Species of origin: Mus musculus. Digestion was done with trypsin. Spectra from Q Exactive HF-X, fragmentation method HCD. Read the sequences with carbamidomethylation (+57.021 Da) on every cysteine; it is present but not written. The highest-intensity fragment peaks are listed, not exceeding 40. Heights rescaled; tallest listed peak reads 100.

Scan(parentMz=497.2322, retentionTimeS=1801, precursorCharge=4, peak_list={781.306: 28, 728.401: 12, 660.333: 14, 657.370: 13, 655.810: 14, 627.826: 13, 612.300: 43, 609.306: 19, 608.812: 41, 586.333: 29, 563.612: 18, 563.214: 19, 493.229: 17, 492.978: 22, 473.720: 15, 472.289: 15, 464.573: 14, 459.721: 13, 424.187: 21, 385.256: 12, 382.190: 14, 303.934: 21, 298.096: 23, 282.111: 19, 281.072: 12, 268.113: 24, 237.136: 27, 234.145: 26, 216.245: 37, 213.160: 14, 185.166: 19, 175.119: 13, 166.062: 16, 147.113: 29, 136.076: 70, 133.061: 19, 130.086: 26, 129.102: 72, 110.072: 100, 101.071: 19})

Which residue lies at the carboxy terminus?
Lysine, symbol K.

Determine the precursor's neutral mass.
Take the m/z, subtract 1.00728, multiply what remains by 4, and you get 1984.900 Da.

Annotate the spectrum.
147.113  y(1)
234.145  y(2)
612.300  y(6)
655.810  y(12)++
563.612  y(16)+++
298.096  b(2)
563.214  b(5)
282.111  b(5)++
424.187  b(8)++
473.720  b(9)++
129.102  y(1)-H2O
130.086  y(1)-NH3
492.978  precursor-NH3++++
101.071  imm(Q)
110.072  imm(H)
136.076  imm(Y)
493.229  precursor-NH3++++ M+1

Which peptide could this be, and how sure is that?
CHAGHLNGVYHQGGTYSK - very high

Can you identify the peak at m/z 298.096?
The ion at m/z 298.096 is b(2), corresponding to the first 2 residues (CH), charge 1+.

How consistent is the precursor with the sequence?
Calculation gives m/z 497.2313, hence an error of +1.7 ppm.

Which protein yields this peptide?
Fibrinogen gamma chain (Fgg, Q8VCM7), residues 364 to 381.